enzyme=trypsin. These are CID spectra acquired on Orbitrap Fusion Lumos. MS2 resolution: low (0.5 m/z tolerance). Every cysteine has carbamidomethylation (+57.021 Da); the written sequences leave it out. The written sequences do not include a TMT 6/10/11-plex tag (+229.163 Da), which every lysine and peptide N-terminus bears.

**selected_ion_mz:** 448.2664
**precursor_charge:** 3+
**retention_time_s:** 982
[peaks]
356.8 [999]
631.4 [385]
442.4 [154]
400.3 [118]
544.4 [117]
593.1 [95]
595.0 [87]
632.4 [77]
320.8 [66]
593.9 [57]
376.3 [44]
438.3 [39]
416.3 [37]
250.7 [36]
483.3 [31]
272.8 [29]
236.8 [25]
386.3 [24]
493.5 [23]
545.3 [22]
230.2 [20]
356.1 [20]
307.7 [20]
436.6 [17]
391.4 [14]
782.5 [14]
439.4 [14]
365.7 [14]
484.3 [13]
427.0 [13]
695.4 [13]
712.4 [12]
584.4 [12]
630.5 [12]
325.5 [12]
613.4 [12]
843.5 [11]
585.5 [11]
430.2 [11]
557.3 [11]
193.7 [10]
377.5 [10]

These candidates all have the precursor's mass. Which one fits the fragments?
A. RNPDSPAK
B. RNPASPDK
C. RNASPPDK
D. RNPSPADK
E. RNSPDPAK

Which one? A, RNPDSPAK.

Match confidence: confident, 99%
Assigned peaks: b2^2 (250.7), y3^2 (272.8), b4^2 (356.8), y1 (376.3), b1 (386.3), b5^2 (400.3), precursor-H2O^3 (442.4), b2-NH3 (483.3), b2-NH3 iso1 (484.3), y3 (544.4), y3 iso1 (545.3), y4 (631.4), y4 iso1 (632.4)